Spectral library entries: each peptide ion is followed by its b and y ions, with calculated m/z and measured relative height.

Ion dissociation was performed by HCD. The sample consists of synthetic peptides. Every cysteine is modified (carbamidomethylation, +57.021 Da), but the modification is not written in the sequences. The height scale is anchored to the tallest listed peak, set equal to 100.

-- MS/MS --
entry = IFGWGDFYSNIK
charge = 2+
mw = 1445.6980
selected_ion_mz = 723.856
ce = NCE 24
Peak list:
147.113 -- 4 y1
260.197 -- 2 y2
261.160 -- 37 b2
318.181 -- 17 b3
374.240 -- 2 y3
461.272 -- 6 y4
504.261 -- 7 b4
561.282 -- 2 b5
565.269 -- 6 y9²⁺
593.780 -- 8 y10²⁺
624.335 -- 6 y5
667.314 -- 29 y11²⁺
676.309 -- 1 b6
771.404 -- 9 y6
823.377 -- 1 b7
886.430 -- 10 y7
943.452 -- 65 y8
986.441 -- 1 b8
1129.531 -- 16 y9
1186.553 -- 100 y10
1300.600 -- 2 b11
1333.621 -- 11 y11

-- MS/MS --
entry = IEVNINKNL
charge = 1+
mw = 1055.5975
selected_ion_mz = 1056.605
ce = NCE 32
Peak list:
243.134 -- 70 b2
246.145 -- 5 y2
342.202 -- 26 b3
374.240 -- 30 y3
456.245 -- 100 b4
488.283 -- 43 y4
569.329 -- 41 b5
601.367 -- 12 y5
683.372 -- 15 b6
715.410 -- 18 y6
811.467 -- 13 b7
814.478 -- 11 y7
925.510 -- 27 b8
943.521 -- 9 y8

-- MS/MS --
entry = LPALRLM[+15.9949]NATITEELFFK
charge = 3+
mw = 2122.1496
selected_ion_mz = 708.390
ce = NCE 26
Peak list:
147.113 -- 10 y1
211.144 -- 22 b2
282.181 -- 8 b3
294.181 -- 17 y2
395.265 -- 2 b4
406.247 -- 3 b7²⁺
441.250 -- 13 y3
457.237 -- 10 y7²⁺
463.268 -- 12 b8²⁺
498.787 -- 35 b9²⁺
513.779 -- 5 y8²⁺
549.310 -- 38 b10²⁺
551.366 -- 5 b5
554.334 -- 12 y4
564.303 -- 2 y9²⁺
599.821 -- 7 y10²⁺
605.852 -- 8 b11²⁺
656.376 -- 5 b12²⁺
683.376 -- 17 y5
720.898 -- 2 b13²⁺
785.419 -- 18 b14²⁺
812.419 -- 30 y6
841.961 -- 5 b15²⁺
864.953 -- 8 y14²⁺
913.467 -- 97 y7
915.495 -- 12 b16²⁺
921.495 -- 17 y15²⁺
925.529 -- 13 b8
957.014 -- 100 y16²⁺
996.566 -- 12 b9
1005.540 -- 85 y17²⁺
1026.551 -- 45 y8
1097.614 -- 17 b10
1127.598 -- 42 y9
1198.635 -- 2 y10
1210.698 -- 5 b11
1312.678 -- 3 y11

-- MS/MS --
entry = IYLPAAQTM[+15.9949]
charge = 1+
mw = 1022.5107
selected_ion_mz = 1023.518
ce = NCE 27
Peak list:
166.053 -- 2 y1
267.101 -- 9 y2
277.155 -- 9 b2
390.239 -- 4 b3
395.159 -- 8 y3
466.197 -- 10 y4
487.292 -- 2 b4
537.234 -- 1 y5
558.329 -- 3 b5
629.366 -- 10 b6
634.286 -- 100 y6
747.371 -- 20 y7
757.424 -- 8 b7
858.472 -- 4 b8

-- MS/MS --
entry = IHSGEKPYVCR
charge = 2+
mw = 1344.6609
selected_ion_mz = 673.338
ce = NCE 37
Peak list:
175.119 -- 10 y1
251.150 -- 69 b2
335.150 -- 6 y2
338.182 -- 10 b3
411.718 -- 1 y6²⁺
434.218 -- 3 y3
524.246 -- 4 b5
548.266 -- 11 y9²⁺
597.281 -- 3 y4
616.796 -- 28 y10²⁺
652.341 -- 1 b6
694.334 -- 53 y5
822.429 -- 23 y6
951.472 -- 5 y7
1008.493 -- 34 y8
1095.525 -- 100 y9
1232.584 -- 2 y10

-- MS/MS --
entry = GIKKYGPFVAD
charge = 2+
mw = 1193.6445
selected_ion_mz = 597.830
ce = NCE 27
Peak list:
134.045 -- 19 y1
171.113 -- 76 b2
205.082 -- 82 y2
299.208 -- 6 b3
304.150 -- 20 y3
427.303 -- 14 b4
446.258 -- 50 b8²⁺
451.219 -- 2 y4
495.792 -- 91 b9²⁺
512.777 -- 79 y9²⁺
531.311 -- 100 b10²⁺
548.271 -- 16 y5
569.319 -- 7 y10²⁺
590.366 -- 24 b5
605.293 -- 14 y6
647.388 -- 14 b6
744.440 -- 4 b7
768.356 -- 13 y7
891.509 -- 72 b8
896.451 -- 36 y8
990.577 -- 40 b9
1024.546 -- 29 y9
1061.614 -- 2 b10

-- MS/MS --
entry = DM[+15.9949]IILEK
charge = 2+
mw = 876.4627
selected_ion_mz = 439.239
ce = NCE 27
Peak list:
147.113 -- 33 y1
263.070 -- 100 b2
276.155 -- 27 y2
376.154 -- 27 b3
381.725 -- 5 y6²⁺
389.239 -- 54 y3
489.238 -- 10 b4
502.324 -- 68 y4
602.322 -- 2 b5
615.408 -- 88 y5

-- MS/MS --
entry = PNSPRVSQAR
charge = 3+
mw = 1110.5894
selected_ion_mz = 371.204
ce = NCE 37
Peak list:
175.119 -- 83 y1
212.103 -- 15 b2
246.156 -- 14 y2
299.135 -- 6 b3
358.712 -- 3 y6²⁺
374.215 -- 12 y3
407.238 -- 39 y7²⁺
433.728 -- 2 b8²⁺
450.754 -- 41 y8²⁺
461.247 -- 65 y4
507.776 -- 100 y9²⁺
560.315 -- 63 y5

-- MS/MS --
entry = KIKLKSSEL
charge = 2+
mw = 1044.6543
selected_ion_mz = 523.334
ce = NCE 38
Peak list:
132.102 -- 22 y1
242.186 -- 62 b2
261.145 -- 3 y2
370.281 -- 27 b3
402.745 -- 5 y7²⁺
435.209 -- 5 y4
457.787 -- 8 b8²⁺
483.365 -- 16 b4
563.304 -- 59 y5
611.460 -- 8 b5
676.388 -- 38 y6
698.492 -- 3 b6
785.524 -- 3 b7
804.483 -- 100 y7
914.567 -- 5 b8
917.567 -- 27 y8

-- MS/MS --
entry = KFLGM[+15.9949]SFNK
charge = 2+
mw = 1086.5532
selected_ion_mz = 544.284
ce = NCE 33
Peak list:
147.113 -- 100 y1
261.156 -- 96 y2
276.171 -- 17 b2
389.255 -- 25 b3
408.224 -- 17 y3
414.210 -- 8 b7²⁺
446.276 -- 4 b4
495.256 -- 25 y4
642.292 -- 12 y5
680.344 -- 12 b6
699.313 -- 67 y6
812.397 -- 96 y7
827.412 -- 25 b7
941.455 -- 21 b8
959.466 -- 75 y8

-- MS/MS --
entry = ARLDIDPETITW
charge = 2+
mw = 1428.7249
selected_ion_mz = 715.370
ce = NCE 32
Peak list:
205.097 -- 34 y1
228.146 -- 1 b2
306.145 -- 63 y2
342.687 -- 1 b6²⁺
391.214 -- 3 b7²⁺
455.735 -- 3 b8²⁺
456.257 -- 8 b4
506.259 -- 8 b9²⁺
569.341 -- 7 b5
613.325 -- 11 b11²⁺
684.367 -- 100 b6
746.372 -- 2 y6
781.420 -- 3 b7
910.463 -- 28 b8
1011.511 -- 38 b9
1124.595 -- 28 b10
1225.642 -- 13 b11

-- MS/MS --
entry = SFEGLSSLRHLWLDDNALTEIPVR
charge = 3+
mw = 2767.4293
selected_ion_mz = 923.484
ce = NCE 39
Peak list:
175.119 -- 100 y1
235.108 -- 77 b2
364.150 -- 13 b3
371.240 -- 77 y3
421.172 -- 22 b4
484.324 -- 81 y4
557.786 -- 16 b10²⁺
613.367 -- 20 y5
714.414 -- 49 y6
827.499 -- 36 y7
898.536 -- 29 y8
977.505 -- 27 b9
1012.579 -- 49 y9
1114.564 -- 23 b10
1127.605 -- 32 y10
1203.150 -- 8 y21²⁺
1227.648 -- 17 b11
1242.632 -- 21 y11
1355.717 -- 17 y12
1541.796 -- 10 y13
1654.880 -- 7 y14

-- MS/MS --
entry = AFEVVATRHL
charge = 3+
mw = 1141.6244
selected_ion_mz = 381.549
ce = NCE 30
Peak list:
132.102 -- 3 y1
219.113 -- 15 b2
263.658 -- 2 y4²⁺
269.161 -- 10 y2
299.177 -- 11 y5²⁺
348.155 -- 2 b3
348.711 -- 22 y6²⁺
398.245 -- 9 y7²⁺
425.262 -- 8 y3
462.767 -- 9 y8²⁺
526.310 -- 34 y4
597.347 -- 100 y5
696.415 -- 84 y6
795.484 -- 20 y7
924.526 -- 4 y8

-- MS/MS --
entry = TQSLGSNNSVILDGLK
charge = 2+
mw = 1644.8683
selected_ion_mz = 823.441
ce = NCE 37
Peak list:
147.113 -- 20 y1
230.114 -- 100 b2
260.197 -- 4 y2
317.146 -- 40 b3
317.218 -- 44 y3
432.245 -- 29 y4
545.329 -- 45 y5
658.413 -- 45 y6
757.482 -- 15 y7
844.514 -- 19 y8
958.557 -- 9 y9
1072.600 -- 7 y10
1159.632 -- 8 y11
1216.653 -- 29 y12
1329.737 -- 5 y13
1416.769 -- 12 y14